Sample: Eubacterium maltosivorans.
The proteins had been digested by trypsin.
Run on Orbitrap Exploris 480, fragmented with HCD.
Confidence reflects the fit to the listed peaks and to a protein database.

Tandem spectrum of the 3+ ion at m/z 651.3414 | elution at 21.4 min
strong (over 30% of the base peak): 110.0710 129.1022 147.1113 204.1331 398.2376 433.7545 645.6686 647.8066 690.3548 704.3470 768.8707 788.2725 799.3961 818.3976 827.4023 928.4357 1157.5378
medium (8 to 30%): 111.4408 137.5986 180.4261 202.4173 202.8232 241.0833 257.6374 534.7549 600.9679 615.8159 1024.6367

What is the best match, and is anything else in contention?
IAREEAEEASAHLEVLGK
How sure: firm
Other candidates: -

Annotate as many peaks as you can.
110.07 = immonium H, 129.10 = y1-H2O, 147.11 = y1, 204.13 = y2, 398.24 = y7++, 433.75 = y8++, 534.75 = b10-H2O++, 645.67 = precursor-NH3+++, 647.81 = b12++, 704.35 = b13++, 768.87 = b14++, 799.40 = b7, 818.40 = b15++, 928.44 = b8, 1157.54 = b11

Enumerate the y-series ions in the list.
y1, y2, y7 and y8.